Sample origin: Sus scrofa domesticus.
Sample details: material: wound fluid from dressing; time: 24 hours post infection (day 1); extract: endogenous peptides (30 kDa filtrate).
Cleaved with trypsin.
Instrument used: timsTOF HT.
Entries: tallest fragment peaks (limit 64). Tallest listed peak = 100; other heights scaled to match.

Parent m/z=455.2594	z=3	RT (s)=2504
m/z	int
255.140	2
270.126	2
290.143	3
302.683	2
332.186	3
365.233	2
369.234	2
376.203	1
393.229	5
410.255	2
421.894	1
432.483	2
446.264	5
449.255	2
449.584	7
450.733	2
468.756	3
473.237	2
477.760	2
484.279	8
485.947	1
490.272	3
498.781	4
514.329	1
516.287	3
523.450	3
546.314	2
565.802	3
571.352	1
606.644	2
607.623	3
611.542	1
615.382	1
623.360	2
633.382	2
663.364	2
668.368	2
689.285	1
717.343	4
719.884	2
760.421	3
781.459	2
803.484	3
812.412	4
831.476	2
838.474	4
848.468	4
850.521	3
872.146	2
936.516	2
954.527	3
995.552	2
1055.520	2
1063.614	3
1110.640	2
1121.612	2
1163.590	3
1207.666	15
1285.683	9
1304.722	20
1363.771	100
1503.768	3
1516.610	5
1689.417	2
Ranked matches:
* RPRPPPFFPPR (0.99)
Modified residues: none
Formula: C66H98N20O12
Calculated monoisotopic mass: 1362.7673 Da
Intensity explained: 54%
Backbone bonds with an ion: 7 of 10
Observed mass: 1362.756 Da
Ions assigned:
| m/z | ion |
|---|---|
| 1363.771 | parent |
| 1207.666 | y10 |
| 449.584 | parent-NH3 3+ |
| 393.229 | b3-NH3 |
| 848.468 | b7 |
| 760.421 | y6 |
| 516.287 | y4 |
| 332.186 | y5 2+ |
| 954.527 | y8 |
| 1110.640 | y9 |
| 449.255 | parent-H2O 3+ |
| 255.140 | y2-NH3 |
| 410.255 | b3 |
| 663.364 | y5 |
| 477.760 | y8 2+ |
| 995.552 | b8 |
| 831.476 | b7-NH3 |
| 302.683 | b5 2+ |